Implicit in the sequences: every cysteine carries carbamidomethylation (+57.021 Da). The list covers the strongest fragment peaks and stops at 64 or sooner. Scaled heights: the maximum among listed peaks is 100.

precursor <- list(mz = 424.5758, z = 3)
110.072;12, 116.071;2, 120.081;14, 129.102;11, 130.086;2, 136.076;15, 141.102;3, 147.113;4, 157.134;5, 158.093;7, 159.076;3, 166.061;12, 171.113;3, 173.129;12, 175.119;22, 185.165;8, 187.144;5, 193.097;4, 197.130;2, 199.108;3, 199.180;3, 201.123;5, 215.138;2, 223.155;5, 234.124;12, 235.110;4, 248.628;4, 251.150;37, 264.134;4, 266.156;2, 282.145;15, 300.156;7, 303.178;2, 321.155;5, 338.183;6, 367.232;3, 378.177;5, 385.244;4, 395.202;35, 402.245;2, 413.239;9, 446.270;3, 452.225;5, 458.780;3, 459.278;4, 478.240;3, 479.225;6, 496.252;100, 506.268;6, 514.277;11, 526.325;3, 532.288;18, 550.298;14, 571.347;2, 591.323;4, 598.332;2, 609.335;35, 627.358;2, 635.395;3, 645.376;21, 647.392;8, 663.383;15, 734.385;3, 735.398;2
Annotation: 175.119: y(1), 338.183: y(2), 395.202: y(3), 496.252: y(4), 248.628: y(4)^2, 609.335: y(5), 251.150: b(2), 550.298: b(5), 663.383: b(6), 158.093: y(1)-NH3, 321.155: y(2)-NH3, 378.177: y(3)-NH3, 478.240: y(4)-H2O, 479.225: y(4)-NH3, 591.323: y(5)-H2O, 532.288: b(5)-H2O, 645.376: b(6)-H2O, 223.155: a(2), 159.076: int. TG, 171.113: int. PT-CO, 187.144: int. TI-CO, 197.130: int. TI-H2O, 199.108: int. PT, 215.138: int. TI, 282.145: int. PTT-H2O, 300.156: int. PTT, 385.244: int. IITG, 413.239: int. PTTI, 526.325: int. PTTII, 110.072: immonium H, 136.076: immonium Y
Sequence: IHPTTIITGYR [secure, 99%]
Calculated monoisotopic mass: 1270.7034 Da | Matched intensity: 72% | Cleavages seen: 7 of 10 | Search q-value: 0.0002 | Protein: T-complex protein 1 subunit alpha (SMACR_01159, A0A8S8ZE46) | Protein positions: 112-122 | Measured neutral mass: 1270.706 Da | Stretches of unproven order: I1-H2, P3-T5

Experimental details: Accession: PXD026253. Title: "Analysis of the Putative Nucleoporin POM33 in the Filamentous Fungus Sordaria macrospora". Taxonomy: Sordaria macrospora. Experimental condition: material: mycelium; medium: biomalt maize medium (BMM), liquid; time: 3 days growth; extract: anti-TagRFP-T pulldown, in-gel tryptic digest. Digestion enzyme: trypsin. The peptides were measured on Q Exactive HF. The software merged each recognised isotope cluster into one peak at charge 1.